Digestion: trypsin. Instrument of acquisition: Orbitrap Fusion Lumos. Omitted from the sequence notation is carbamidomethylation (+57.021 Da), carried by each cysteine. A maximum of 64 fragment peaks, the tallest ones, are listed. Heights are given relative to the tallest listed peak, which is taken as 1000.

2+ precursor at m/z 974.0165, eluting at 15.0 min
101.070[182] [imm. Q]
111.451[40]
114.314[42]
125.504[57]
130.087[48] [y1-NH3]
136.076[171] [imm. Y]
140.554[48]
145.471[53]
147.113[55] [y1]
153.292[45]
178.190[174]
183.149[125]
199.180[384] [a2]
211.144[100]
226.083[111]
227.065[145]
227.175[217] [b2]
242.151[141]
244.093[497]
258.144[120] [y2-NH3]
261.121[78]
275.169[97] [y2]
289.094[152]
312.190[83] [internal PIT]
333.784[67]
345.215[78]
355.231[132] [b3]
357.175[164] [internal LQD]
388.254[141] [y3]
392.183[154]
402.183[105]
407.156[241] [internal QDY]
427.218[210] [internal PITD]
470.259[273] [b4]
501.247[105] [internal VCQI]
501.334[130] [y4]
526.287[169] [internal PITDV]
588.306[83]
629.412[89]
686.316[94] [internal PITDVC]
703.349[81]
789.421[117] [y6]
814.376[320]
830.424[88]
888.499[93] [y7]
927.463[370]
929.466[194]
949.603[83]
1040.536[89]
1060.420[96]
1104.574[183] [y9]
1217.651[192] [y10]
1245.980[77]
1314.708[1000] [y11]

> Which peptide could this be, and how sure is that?
* LLQDYPITDVCQILQK | secure, 99%